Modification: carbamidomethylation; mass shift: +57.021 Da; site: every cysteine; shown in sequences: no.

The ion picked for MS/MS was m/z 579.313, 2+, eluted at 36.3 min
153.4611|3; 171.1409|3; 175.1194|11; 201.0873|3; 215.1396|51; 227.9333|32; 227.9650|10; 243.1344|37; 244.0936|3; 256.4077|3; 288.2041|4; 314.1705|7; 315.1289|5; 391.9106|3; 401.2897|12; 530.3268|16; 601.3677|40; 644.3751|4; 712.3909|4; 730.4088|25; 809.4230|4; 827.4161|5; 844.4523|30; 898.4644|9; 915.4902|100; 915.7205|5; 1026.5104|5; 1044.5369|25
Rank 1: LEANEAELLR (99%)
Mods: none; Formula: C49H84N14O18; Share of listed intensity explained: 85%; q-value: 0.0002; Precursor neutral mass: 1156.611 Da; Residues whose order the peaks leave open: none
Fragment matches: 915.4902 y8, 215.1396 a2, 601.3677 y5, 243.1344 b2, 844.4523 y7, 730.4088 y6, 1044.5369 y9, 530.3268 y4, 401.2897 y3, 175.1194 y1, 898.4644 y8-17, 314.1705 b3, 1026.5104 y9-18, 315.1289 internal-EAN, 827.4161 y7-17, 288.2041 y2, 712.3909 y6-18, 244.0936 internal-NE, 201.0873 internal-EA

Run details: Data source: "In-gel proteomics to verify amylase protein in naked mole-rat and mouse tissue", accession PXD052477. The study covers Mus musculus and Heterocephalus glaber. Conditions of this sample: extract: in-gel tryptic digest. Proteins were digested with trypsin. Mass spectrometer Orbitrap Exploris 480, fragmentation HCD.